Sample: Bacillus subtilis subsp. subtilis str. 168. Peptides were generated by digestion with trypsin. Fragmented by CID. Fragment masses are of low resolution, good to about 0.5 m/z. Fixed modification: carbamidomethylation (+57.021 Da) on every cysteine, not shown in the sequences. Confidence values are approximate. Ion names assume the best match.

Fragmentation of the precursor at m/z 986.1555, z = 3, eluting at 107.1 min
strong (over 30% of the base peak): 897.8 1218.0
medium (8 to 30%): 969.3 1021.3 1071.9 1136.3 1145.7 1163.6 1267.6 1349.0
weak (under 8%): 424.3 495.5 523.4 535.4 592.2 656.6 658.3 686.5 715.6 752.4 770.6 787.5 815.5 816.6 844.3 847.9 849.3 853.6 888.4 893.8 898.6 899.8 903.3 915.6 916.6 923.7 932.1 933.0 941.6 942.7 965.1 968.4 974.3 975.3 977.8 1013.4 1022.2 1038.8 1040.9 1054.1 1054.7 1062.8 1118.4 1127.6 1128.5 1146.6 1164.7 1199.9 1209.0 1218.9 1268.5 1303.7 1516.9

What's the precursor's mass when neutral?
2955.445 Da, i.e. (m/z − 1.00728) × 3.

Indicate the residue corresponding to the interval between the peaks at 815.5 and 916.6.
Observed difference: 101.1. Matching residue: threonine (T). Residue mass: 101.0.

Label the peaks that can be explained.
mz,ion
941.6,y8
849.3,y14(2+)
897.8,y15(2+)
977.8,y16(2+)
1021.3,y17(2+)
1071.9,y18(2+)
1136.3,y19(2+)
1218.0,y20(2+)
1267.6,y21(2+)
1349.0,y22(2+)
523.4,b4
815.5,b6
916.6,b7
1163.6,b9
1145.7,b9-H2O
816.6,b6 13C
942.7,y8 13C
1146.6,b9-H2O 13C

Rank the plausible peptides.
FIYVYETSCPPCQEIKPELNEVIK (prob. 99%)